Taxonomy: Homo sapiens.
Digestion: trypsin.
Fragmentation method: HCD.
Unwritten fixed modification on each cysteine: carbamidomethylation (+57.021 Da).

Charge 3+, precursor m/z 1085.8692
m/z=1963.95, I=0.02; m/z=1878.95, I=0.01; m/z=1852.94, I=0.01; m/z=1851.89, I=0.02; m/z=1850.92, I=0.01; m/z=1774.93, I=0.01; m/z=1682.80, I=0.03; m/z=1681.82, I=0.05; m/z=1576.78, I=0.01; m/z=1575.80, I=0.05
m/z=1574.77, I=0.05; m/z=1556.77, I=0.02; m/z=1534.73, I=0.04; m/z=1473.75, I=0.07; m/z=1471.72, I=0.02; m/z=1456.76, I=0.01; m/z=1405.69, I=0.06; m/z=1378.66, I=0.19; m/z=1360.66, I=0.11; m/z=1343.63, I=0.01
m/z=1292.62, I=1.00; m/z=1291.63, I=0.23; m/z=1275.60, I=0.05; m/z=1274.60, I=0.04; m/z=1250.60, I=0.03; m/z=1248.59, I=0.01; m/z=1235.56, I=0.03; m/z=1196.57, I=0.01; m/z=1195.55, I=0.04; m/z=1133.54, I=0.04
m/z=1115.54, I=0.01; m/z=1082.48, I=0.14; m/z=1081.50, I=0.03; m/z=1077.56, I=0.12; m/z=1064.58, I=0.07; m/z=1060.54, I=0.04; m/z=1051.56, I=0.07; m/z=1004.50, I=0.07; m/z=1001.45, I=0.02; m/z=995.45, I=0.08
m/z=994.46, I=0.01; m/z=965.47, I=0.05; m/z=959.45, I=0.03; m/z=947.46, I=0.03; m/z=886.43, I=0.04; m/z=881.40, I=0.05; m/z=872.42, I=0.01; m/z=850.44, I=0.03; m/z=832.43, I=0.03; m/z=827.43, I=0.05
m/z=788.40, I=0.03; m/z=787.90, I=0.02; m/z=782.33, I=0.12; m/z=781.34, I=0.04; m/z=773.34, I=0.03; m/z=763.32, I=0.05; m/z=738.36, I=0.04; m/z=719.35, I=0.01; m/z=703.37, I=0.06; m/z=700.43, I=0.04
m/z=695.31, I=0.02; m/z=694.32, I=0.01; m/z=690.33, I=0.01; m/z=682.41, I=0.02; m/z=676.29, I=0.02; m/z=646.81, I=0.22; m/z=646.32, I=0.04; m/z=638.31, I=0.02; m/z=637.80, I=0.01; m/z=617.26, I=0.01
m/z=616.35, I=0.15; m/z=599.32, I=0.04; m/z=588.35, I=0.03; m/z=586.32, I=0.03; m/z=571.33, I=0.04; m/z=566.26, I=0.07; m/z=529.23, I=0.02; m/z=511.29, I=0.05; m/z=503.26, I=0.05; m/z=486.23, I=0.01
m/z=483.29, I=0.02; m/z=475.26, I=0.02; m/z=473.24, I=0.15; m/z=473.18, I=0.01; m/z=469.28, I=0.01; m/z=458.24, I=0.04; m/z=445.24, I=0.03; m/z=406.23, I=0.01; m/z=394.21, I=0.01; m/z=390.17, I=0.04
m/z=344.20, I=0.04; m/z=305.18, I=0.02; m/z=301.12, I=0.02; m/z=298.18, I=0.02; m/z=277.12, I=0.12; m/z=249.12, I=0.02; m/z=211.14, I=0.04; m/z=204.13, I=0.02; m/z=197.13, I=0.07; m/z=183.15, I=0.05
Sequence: FGGQLLSFDIGDQPVFEIPLSNVSQ(+0.98)CTTGK
Probability correct: 95%
Formula: C145H223N35O48S
Calculated mass: 3254.5805 Da
Precursor error: +1.6 ppm
Observed mass: 3254.586 Da
Order taken from the database: F1-L5, I10-D12, P14-V15, G29-K30
Identified fragments: {"y2+": 204.13, "y3+": 305.18, "y4+": 406.23, "y5+": 566.26, "y6+": 695.31, "y7+": 782.33, "y8+": 881.40, "y9+": 995.45, "y10+": 1082.48, "y11+": 1195.55, "y12+": 1292.62, "y12++": 646.81, "y13+": 1405.69, "y14+": 1534.73, "y15+": 1681.82, "b5+": 503.26, "b6+": 616.35, "b7+": 703.37, "b8+": 850.44, "b9+": 965.47, "b12+": 1250.60, "b13+": 1378.66, "b15+": 1574.77, "b17+": 1850.92, "b18+": 1963.95, "y12-H2O+": 1274.60, "y12-NH3+": 1275.60, "y12-H2O++": 637.80, "y12-NH3++": 638.31, "b5-NH3+": 486.23, "b6-NH3+": 599.32, "b8-H2O+": 832.43, "b9-H2O+": 947.46, "b10-H2O+": 1060.54, "b13-H2O+": 1360.66, "b15-H2O+": 1556.77, "a6+": 588.35, "IP-CO internal": 183.15, "PV internal": 197.13, "IP internal": 211.14, "FE-CO internal": 249.12, "FE internal": 277.12, "PLS internal": 298.18, "PVF internal": 344.20, "PVFE internal": 473.24, "PLSNV internal": 511.29, "PVFEI internal": 586.32}